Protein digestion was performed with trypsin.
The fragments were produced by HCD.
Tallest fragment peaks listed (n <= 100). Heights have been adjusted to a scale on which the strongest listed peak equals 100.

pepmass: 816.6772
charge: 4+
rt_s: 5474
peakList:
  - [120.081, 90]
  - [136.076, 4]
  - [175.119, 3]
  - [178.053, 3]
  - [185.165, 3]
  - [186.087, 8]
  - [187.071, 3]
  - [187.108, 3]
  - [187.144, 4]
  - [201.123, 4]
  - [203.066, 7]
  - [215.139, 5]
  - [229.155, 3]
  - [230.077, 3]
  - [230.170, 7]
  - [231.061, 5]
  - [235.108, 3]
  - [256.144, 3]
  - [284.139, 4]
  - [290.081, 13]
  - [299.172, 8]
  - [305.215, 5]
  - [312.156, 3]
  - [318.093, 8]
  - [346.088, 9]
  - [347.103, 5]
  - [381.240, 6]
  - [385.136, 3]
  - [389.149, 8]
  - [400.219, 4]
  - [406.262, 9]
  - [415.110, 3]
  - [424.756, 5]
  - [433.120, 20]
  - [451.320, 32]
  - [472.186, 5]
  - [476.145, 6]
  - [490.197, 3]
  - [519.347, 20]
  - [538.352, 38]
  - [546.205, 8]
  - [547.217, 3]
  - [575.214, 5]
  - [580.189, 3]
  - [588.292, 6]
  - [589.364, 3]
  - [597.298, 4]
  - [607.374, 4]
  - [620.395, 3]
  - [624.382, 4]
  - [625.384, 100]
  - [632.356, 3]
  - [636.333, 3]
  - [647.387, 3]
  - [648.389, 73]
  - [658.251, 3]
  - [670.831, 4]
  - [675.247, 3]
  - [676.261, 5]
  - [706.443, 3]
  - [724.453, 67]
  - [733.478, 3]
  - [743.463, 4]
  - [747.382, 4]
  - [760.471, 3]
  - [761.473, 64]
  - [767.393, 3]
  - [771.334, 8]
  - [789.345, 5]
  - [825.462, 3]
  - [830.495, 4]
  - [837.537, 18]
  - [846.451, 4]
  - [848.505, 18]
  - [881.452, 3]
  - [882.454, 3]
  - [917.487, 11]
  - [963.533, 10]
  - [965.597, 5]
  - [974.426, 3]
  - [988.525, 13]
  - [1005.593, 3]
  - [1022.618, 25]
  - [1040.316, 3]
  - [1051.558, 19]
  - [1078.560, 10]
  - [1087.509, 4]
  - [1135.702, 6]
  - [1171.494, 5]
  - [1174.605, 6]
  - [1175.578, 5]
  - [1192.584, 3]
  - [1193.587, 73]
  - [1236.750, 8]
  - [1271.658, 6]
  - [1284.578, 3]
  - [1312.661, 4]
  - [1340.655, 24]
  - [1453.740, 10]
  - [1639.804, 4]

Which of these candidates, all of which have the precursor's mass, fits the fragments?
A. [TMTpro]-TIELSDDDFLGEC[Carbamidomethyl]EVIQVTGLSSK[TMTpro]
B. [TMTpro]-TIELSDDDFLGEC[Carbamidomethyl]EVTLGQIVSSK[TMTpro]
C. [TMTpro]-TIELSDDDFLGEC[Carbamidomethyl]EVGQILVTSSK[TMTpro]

Final answer: B, [TMTpro]-TIELSDDDFLGEC[Carbamidomethyl]EVTLGQIVSSK[TMTpro].

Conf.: very high
Explained peaks: 451.32 y1, 538.35 y2, 625.38 y3, 724.45 y4, 837.54 y5, 965.60 y6, 1022.62 y7, 1135.70 y8, 1236.75 y9, 406.26 b1, 519.35 b2, 648.39 b3, 761.47 b4, 848.51 b5, 963.53 b6, 1078.56 b7, 1193.59 b8, 1340.66 b9, 1453.74 b10, 1639.80 b12, 607.37 y3-18, 706.44 y4-18, 1005.59 y7-17, 743.46 b4-18, 830.50 b5-18, 1175.58 b8-18, 620.40 a3, 733.48 a4, 1312.66 a9, 186.09 GQ internal, 187.07 GE internal, 187.11 VS internal, 187.14 TL-28 internal, 201.12 LS internal, 203.07 SD internal, 215.14 TL internal, 231.06 DD internal, 290.08 EC[Carbamidomethyl] internal, 299.17 LGQ internal, 318.09 SDD internal, 346.09 DDD internal, 347.10 GEC[Carbamidomethyl] internal, 389.15 C[Carbamidomethyl]EV internal, 400.22 TLGQ internal, 433.12 SDDD internal, 476.15 GEC[Carbamidomethyl]E internal, 490.20 C[Carbamidomethyl]EVT internal, 120.08 imm F, 305.22 cleaved tag